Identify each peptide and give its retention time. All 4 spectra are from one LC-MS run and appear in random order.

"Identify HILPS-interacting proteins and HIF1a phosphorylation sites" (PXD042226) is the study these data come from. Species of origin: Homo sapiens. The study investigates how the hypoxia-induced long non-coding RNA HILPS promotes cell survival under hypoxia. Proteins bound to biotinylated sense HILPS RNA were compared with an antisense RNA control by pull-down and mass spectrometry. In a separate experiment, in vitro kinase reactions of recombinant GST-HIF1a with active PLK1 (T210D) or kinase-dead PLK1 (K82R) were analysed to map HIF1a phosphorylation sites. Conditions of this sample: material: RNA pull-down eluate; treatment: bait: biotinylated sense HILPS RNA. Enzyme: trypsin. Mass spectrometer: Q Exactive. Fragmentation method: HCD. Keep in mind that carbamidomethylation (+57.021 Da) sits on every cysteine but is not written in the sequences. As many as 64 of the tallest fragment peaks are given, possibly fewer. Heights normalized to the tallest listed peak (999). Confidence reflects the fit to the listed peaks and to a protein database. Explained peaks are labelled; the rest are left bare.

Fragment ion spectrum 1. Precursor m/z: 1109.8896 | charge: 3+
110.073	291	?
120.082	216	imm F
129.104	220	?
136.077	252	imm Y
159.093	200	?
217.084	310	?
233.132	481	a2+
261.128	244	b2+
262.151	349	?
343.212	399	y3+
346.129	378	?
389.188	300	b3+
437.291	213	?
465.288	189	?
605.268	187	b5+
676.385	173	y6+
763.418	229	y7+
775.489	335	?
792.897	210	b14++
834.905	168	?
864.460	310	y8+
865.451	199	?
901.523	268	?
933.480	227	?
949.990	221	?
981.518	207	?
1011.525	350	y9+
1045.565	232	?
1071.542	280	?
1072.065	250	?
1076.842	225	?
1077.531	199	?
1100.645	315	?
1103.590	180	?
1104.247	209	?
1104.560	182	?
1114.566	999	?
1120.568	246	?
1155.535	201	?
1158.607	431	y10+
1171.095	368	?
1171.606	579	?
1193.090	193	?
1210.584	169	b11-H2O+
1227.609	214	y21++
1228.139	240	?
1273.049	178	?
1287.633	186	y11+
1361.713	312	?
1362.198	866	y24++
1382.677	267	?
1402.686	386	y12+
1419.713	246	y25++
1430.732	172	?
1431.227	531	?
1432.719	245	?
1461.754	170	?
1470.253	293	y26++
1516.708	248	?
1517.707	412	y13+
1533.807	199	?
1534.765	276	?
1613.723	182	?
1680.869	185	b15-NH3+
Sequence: M[+15.9949]LQTDPTARPTINELLN[+0.9840]DEFFTSGYIPAR
Certainty: 98%
Elution time: 100.2 minutes

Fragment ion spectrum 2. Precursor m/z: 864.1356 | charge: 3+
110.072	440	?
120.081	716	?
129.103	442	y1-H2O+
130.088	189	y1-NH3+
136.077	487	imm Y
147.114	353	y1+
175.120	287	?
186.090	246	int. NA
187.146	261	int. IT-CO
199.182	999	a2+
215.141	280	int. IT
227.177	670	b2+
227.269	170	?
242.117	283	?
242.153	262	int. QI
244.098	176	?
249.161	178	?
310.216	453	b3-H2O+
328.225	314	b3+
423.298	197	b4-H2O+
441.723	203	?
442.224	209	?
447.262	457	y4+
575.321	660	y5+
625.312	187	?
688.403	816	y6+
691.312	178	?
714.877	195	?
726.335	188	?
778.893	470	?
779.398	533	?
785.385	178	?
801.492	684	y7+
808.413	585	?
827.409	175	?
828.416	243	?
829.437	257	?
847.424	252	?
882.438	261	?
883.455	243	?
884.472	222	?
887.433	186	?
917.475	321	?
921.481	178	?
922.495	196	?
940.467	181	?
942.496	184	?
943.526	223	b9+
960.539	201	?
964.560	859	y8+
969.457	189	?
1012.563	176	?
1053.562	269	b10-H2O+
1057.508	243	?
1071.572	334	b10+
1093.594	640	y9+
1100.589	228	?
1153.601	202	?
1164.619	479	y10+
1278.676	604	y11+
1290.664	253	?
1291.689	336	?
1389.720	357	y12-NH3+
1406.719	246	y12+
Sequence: IITITGTQDQIQNAQ[+0.9840]YLLQNSVK
Certainty: 99%
Elution time: 101.8 minutes

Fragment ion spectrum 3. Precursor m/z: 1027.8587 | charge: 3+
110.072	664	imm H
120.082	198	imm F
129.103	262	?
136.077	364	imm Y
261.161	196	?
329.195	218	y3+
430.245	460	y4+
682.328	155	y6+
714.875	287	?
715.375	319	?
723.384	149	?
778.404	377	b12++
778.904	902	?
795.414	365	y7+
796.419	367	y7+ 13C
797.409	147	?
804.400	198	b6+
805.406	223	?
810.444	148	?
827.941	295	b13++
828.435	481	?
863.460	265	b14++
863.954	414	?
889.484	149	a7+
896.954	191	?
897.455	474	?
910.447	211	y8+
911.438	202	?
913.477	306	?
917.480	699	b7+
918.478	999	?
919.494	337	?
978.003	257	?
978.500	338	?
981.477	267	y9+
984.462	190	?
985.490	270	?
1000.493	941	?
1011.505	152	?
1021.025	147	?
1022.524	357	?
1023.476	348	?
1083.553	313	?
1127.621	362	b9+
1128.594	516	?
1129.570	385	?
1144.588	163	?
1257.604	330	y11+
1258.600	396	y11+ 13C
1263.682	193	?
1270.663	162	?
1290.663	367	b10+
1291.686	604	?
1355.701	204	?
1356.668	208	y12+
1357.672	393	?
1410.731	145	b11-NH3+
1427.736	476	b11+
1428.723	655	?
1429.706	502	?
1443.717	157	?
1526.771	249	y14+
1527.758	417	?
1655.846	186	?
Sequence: EREEFLIPIYHQVAVQ[+0.9840]FADLHDTPGR
Certainty: 90%
Elution time: 101.9 minutes

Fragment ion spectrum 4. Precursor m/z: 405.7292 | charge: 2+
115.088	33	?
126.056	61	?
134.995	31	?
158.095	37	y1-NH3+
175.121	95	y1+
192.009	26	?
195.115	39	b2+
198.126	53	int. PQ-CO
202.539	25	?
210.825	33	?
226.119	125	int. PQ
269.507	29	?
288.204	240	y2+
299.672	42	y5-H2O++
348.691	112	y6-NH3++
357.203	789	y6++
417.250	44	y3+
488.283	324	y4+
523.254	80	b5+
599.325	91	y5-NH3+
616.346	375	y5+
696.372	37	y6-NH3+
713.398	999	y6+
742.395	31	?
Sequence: PPQAELR
Certainty: 99%
Elution time: 96.7 minutes